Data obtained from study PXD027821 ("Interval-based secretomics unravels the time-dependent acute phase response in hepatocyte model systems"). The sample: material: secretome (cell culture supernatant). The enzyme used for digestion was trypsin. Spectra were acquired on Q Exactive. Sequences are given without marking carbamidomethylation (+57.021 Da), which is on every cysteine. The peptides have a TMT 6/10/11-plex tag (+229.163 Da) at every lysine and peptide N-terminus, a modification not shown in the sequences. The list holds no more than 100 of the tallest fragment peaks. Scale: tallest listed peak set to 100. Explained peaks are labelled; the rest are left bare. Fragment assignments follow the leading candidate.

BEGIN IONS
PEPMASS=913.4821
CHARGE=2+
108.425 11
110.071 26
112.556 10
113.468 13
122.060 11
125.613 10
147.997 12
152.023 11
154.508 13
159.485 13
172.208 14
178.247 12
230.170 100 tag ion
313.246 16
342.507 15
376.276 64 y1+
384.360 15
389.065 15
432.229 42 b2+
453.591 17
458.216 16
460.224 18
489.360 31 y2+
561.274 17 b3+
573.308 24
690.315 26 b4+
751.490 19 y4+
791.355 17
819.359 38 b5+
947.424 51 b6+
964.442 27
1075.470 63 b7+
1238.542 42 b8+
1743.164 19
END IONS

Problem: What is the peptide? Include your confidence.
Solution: SDEEEQQYVIK [confident, 99%]

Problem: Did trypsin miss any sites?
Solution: None were missed.